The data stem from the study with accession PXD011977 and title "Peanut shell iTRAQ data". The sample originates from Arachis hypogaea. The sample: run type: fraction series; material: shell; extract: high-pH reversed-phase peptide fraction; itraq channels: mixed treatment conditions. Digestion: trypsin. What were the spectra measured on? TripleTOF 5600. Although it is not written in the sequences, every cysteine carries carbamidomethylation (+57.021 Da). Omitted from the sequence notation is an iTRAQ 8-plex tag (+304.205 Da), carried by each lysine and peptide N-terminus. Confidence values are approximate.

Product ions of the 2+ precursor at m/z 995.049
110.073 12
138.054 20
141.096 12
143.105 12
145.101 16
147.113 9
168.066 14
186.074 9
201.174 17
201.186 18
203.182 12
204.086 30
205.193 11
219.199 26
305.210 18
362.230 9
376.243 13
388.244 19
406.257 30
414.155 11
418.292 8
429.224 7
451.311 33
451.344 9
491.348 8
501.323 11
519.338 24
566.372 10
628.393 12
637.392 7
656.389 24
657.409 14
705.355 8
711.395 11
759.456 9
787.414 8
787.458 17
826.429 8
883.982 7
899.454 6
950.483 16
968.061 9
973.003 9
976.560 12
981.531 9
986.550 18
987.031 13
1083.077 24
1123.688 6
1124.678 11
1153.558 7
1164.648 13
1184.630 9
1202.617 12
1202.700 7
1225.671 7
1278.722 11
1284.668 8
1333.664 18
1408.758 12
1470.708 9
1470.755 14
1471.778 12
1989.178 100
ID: TLHMYTLNMEK - almost certain, 99%
Chemical formula: C74[13C]14H145N21[15N]2O24S2 | Intensity explained: 29% | Backbone bonds with an ion: 9 of 10 | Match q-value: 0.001 | Residues the ladder does not order: T6-L7
Peak identities:
110.073 12 H immonium
138.054 20 ?
141.096 12 ?
143.105 12 ?
145.101 16 ?
147.113 9 ?
168.066 14 ?
186.074 9 ?
201.174 17 ?
201.186 18 ?
203.182 12 ?
204.086 30 ?
205.193 11 ?
219.199 26 ?
305.210 18 intact tag
362.230 9 ?
376.243 13 ?
388.244 19 ?
406.257 30 b1
414.155 11 ?
418.292 8 ?
429.224 7 ?
451.311 33 y1
451.344 9 ?
491.348 8 a2
501.323 11 b2-18
519.338 24 b2
566.372 10 ?
628.393 12 a3
637.392 7 ?
656.389 24 b3
657.409 14 ?
705.355 8 b9^2+
711.395 11 y3
759.456 9 ?
787.414 8 ?
787.458 17 ?
826.429 8 ?
883.982 7 ?
899.454 6 ?
950.483 16 b5
968.061 9 ?
973.003 9 ?
976.560 12 ?
981.531 9 ?
986.550 18 ?
987.031 13 ?
1083.077 24 ?
1123.688 6 ?
1124.678 11 ?
1153.558 7 ?
1164.648 13 b7
1184.630 9 y7-18
1202.617 12 y7
1202.700 7 ?
1225.671 7 ?
1278.722 11 ?
1284.668 8 ?
1333.664 18 y8
1408.758 12 ?
1470.708 9 ?
1470.755 14 y9
1471.778 12 ?
1989.178 100 ?